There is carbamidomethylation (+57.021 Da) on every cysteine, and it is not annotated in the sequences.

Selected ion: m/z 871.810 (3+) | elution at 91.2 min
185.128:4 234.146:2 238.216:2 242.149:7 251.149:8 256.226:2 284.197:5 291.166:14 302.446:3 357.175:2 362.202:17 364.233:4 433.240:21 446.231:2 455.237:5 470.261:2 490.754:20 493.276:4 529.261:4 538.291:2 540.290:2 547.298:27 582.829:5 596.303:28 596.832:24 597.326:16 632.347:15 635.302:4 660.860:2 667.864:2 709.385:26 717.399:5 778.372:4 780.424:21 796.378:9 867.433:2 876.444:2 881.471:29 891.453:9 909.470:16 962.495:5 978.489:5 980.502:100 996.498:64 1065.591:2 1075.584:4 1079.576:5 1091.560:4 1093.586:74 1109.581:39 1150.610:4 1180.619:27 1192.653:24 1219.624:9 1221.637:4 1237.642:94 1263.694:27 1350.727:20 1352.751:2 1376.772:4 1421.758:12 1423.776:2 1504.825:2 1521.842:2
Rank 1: LHLETDSLALVALGALDTALYAAGSK
Probability correct: 0.99
Alternative assignments: nothing close
Theoretical neutral mass: 2612.4061 Da
Matched intensity: 92%
Backbone bonds with an ion: 21 of 25
Order taken from the database: L1-H2, T5-S7, S25-K26
Ion assignments: 185.13 (internal LA), 234.15 (y2), 242.15 (internal ALG), 251.15 (b2), 284.20 (internal ALV), 291.17 (y3), 357.18 (internal GALD), 362.20 (y4), 364.23 (b3), 433.24 (y5), 446.23 (b8-H2O++), 455.24 (b8++), 490.75 (b9++), 493.28 (b4), 538.29 (b10-H2O++), 547.30 (b10++), 596.30 (y6), 596.83 (b11++), 632.35 (b12++), 709.39 (y7), 717.40 (b14++), 778.37 (b7-H2O), 780.42 (y8), 796.38 (b7), 881.47 (y9), 891.45 (b8-H2O), 909.47 (b8), 962.50 (b9-H2O), 978.49 (y10-H2O), 980.50 (b9), 996.50 (y10), 1065.59 (a10), 1075.58 (b10-H2O), 1093.59 (b10), 1109.58 (y11), 1180.62 (y12), 1192.65 (b11), 1219.62 (y13-H2O), 1237.64 (y13), 1263.69 (b12), 1350.73 (y14), 1376.77 (b13), 1421.76 (y15), 1504.83 (b15)

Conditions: Species sampled: Homo sapiens. Conditions of this sample: material: depleted plasma; time: baseline; treatment: none (pre-treatment); clinical group: axial spondyloarthritis, non-responder. Digestion protease: trypsin. Spectra were acquired on Q Exactive HF.